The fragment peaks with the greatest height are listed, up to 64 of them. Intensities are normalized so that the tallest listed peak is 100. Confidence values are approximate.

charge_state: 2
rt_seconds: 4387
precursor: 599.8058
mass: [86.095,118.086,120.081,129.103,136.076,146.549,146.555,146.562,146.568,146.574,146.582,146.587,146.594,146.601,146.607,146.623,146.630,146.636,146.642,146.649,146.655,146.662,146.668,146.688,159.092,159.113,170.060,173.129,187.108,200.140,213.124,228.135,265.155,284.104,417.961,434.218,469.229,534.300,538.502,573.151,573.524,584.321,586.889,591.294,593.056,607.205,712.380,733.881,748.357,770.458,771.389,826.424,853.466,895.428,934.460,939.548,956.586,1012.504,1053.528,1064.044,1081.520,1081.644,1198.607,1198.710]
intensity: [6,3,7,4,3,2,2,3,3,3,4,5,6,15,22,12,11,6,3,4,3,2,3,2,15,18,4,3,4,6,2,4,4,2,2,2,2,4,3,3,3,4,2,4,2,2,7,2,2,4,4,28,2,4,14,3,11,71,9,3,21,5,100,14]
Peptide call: SVWNQRYFV
Estimated probability: 99%
Calculated mass: 1197.5931 Da; Explained intensity: 59%; Order not shown by the fragments: S1-V2
Assignments:
  118.09 y1
  265.16 y2
  584.32 y4
  712.38 y5
  826.42 y6
  1012.50 y7
  187.11 b2
  771.39 b6
  934.46 b7
  1081.52 b8
  159.11 a2
  1053.53 a8
  591.29 precursor-NH3 2+
  1198.61 precursor
  120.08 F immonium
  136.08 Y immonium
  159.09 W immonium

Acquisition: Species: Homo sapiens. Conditions of this sample: run type: fraction series; strain: SK-N-MC expressing HLA-A*02:01; material: cells; health: Ewing sarcoma; treatment: untreated; extract: HLA class I peptides (bb7.2 immunoprecipitation); fraction: 7. Digestion: none; peptides measured without protease treatment. The instrument used was Orbitrap Fusion.